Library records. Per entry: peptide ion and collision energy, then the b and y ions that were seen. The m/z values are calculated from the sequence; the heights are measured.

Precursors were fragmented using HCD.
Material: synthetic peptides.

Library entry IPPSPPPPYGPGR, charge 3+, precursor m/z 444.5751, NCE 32
165.10	11	y3++
175.12	115	y1
211.14	86	b2
232.14	14	y2
323.67	87	y6++
329.19	93	y3
372.20	243	y7++
386.21	275	y4
420.72	91	y8++
469.25	11	y9++
492.28	346	b5
549.28	295	y5
589.33	77	b6
609.82	17	y12++
646.33	999	y6
686.39	18	b7
743.38	348	y7
840.44	114	y8

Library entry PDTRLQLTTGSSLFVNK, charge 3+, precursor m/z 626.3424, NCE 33
131.08	33	y2++
147.11	462	y1
213.09	223	b2
235.62	32	b4++
254.15	51	y4++
261.16	843	y2
292.16	39	b5++
356.19	999	b6++
360.22	389	y3
412.73	285	b7++
463.26	160	b8++
470.24	132	b4
507.29	465	y4
513.78	45	b9++
527.28	37	y10++
542.29	44	b10++
583.32	113	b5
629.33	80	b12++
707.41	216	y6
711.38	782	b6
759.40	42	b14++
794.44	211	y7
824.46	446	b7
832.97	99	y15++
851.46	508	y8
865.96	50	b16++
890.48	209	y16++
925.51	158	b8
952.51	508	y9
1053.56	151	y10
1170.61	52	b11
1370.73	37	b13

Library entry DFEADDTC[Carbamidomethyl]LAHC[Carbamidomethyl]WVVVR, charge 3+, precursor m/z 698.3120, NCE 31
175.12	323	y1
263.10	936	b2
274.19	109	y2
373.26	264	y3
392.15	294	b3
409.72	19	y6++
463.18	33	b4
472.32	150	y4
478.25	198	y7++
513.77	102	y8++
570.31	145	y9++
578.21	21	b5
650.33	283	y10++
658.40	229	y5
700.85	440	y11++
758.36	400	y12++
815.88	625	y13++
818.43	553	y6
851.40	999	y14++
915.92	676	y15++
955.49	799	y7
1026.53	658	y8
1139.61	225	y9
1299.64	112	y10
1400.69	31	y11

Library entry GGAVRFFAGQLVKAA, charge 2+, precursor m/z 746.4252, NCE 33
161.09	136	y2
186.09	61	b3
289.19	621	y3
388.26	124	y4
441.26	166	b5
496.26	358	b10++
552.80	267	b11++
701.90	895	b14++
735.39	108	b7
806.43	158	b8
863.45	138	b9
991.51	701	b10
1104.59	820	b11
1203.66	999	b12

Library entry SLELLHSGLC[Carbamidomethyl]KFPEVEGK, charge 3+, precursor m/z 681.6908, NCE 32
147.11	130	y1
201.12	792	b2
204.13	435	y2
329.67	116	y6++
330.17	620	b3
333.18	196	y3
403.21	46	y7++
432.25	190	y4
443.25	216	b4
467.26	24	y8++
547.27	77	y9++
556.33	52	b5
561.29	69	y5
619.83	29	b11++
632.32	48	y11++
658.34	999	y6
675.84	170	y12++
693.37	253	b12++
744.37	563	y13++
780.43	46	b7
800.91	301	y14++
805.41	365	y7
806.41	163	b14++
837.45	91	b8
857.45	274	y15++
920.47	59	b16++
921.97	491	y16++
933.50	111	y8
950.53	135	b9
1093.53	60	y9
1110.56	87	b10
1238.66	49	b11
1263.64	63	y11
1350.67	97	y12

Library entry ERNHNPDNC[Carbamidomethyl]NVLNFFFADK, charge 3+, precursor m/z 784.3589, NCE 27
147.11	282	y1
262.14	154	y2
326.15	197	b5++
432.19	207	b7++
480.25	205	y4
489.21	215	b8++
537.25	325	b4
569.23	188	b9++
626.25	837	b10++
627.31	177	y5
651.30	701	b5
675.78	598	b11++
748.35	122	b6
774.38	303	y6
789.35	230	b13++
850.89	395	y14++
862.88	347	b14++
863.38	412	b7
888.43	569	y7
936.42	209	b15++
1001.51	999	y8
1045.47	123	b17++
1100.58	170	y9
1214.62	214	y10
1488.69	255	y12